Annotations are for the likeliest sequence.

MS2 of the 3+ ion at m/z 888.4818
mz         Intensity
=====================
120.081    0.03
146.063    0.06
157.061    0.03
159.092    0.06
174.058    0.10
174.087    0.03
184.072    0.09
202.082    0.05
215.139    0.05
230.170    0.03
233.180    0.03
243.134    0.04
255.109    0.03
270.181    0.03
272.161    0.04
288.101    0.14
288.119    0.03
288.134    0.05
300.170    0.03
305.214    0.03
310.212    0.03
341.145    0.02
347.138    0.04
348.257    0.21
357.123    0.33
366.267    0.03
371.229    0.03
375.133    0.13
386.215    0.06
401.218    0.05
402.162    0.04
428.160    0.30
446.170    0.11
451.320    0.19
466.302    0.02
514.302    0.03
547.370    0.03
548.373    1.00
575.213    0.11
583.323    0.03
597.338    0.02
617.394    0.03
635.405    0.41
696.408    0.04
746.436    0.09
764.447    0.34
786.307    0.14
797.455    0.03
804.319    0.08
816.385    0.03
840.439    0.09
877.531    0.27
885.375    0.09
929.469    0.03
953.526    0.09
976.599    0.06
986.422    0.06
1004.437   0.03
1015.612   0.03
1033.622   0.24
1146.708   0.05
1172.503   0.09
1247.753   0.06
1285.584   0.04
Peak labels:
451.320	y1 +K[TMTpro]
548.373	y2 +P
635.405	y3 +S
764.447	y4 +E
877.531	y5 +L
976.599	y6 +V
1033.622	y7 +G
1146.708	y8 +L
1247.753	y9 +T
174.058	b1 +[Acetyl]-M
288.101	b2 +N
375.133	b3 +S
446.170	b4 +A
575.213	b5 +E
804.319	b7 +QT
1004.437	b9 +VT
617.394	y3-H2O
746.436	y4-H2O
1015.612	y7-H2O
357.123	b3-H2O
428.160	b4-H2O
786.307	b7-H2O
885.375	b8-H2O
986.422	b9-H2O
1172.503	b10-H2O
1285.584	b11-H2O
146.063	a1
347.138	a3
174.087	int NS-CO
184.072	int NS-H2O
202.082	int NS
215.139	int IT
243.134	int LE
270.181	int LGV
272.161	int TLG
288.119	int SAE
288.134	int TW
300.170	int WL
371.229	int TLGV
401.218	int TWL
402.162	int NSAE
514.302	int TWLI
159.092	immonium W
305.214	tag ion
First choice: [Acetyl]-MNSAEQTVTWLITLGVLESPK[TMTpro]
Estimated probability: 0.99
Next best: nothing close
Chemical formula: C113[13C]7H196N26[15N]2O37S | Share of listed intensity explained: 85% | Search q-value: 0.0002 | From protein: Rho guanine nucleotide exchange factor 7 (Arhgef7, A0A8I6AP31) | Species: Rattus norvegicus

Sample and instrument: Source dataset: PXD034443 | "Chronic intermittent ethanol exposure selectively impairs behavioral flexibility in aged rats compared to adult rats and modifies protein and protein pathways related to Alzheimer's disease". Species sampled: Rattus norvegicus. Sample details: material: hippocampus; time: aged (70 weeks old at start); tmt mix: ethanol gavage and water gavage rats; fraction: 12. The proteins were cleaved with trypsin. MS instrument: Q Exactive HF.